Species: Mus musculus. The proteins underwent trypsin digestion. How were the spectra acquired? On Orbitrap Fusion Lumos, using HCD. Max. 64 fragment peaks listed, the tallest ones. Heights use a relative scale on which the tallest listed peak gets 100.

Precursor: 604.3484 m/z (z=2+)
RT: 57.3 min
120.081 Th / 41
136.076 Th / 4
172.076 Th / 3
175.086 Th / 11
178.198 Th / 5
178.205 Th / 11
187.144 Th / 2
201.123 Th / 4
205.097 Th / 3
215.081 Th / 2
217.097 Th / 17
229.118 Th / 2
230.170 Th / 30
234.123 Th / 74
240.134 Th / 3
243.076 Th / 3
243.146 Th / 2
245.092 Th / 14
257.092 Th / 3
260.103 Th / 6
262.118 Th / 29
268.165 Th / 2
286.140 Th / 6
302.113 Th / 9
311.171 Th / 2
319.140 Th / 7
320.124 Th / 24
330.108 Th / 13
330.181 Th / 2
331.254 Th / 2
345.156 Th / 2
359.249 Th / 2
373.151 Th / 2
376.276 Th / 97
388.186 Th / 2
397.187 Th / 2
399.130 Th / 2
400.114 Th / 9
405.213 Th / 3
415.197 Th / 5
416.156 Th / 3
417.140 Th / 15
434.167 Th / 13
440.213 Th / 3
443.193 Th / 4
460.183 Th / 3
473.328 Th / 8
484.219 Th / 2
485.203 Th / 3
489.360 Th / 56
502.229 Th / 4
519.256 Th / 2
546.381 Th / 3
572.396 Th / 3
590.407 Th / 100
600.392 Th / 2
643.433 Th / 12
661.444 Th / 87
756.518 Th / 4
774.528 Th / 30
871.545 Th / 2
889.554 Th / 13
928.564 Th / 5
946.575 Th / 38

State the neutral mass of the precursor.
Take the m/z, subtract 1.00728, multiply what remains by 2, and you get 1206.682 Da.

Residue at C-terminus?
Lysine (K)

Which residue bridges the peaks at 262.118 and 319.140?
gap=57.022; residue=glycine (G); residue mass=57.021

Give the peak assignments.
m/z 590.407: y3
m/z 376.276: y1
m/z 661.444: y4
m/z 234.123: a2
m/z 489.360: y2
m/z 120.081: F immonium
m/z 946.575: y7
m/z 774.528: y5
m/z 230.170: whole tag
m/z 262.118: b2
m/z 320.124: int(FGD)
m/z 417.140: b4-NH3
m/z 245.092: b2-NH3
m/z 434.167: b4
m/z 889.554: y6
m/z 643.433: y4-H2O
m/z 302.113: b3-NH3
m/z 319.140: b3
m/z 286.140: int(GDL)
m/z 928.564: y7-H2O
m/z 756.518: y5-H2O
m/z 201.123: int(DL-CO)
m/z 572.396: y3-H2O
m/z 205.097: int(FG)
m/z 416.156: b4-H2O
m/z 229.118: int(DL)
m/z 871.545: y6-H2O
m/z 359.249: y1-NH3

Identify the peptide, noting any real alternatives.
NFGDLATIK(+229.16) - 99%

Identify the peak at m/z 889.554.
The ion y6 gives the peak at m/z 889.554; it corresponds to the last 6 residues (DLATIK), charge 1+.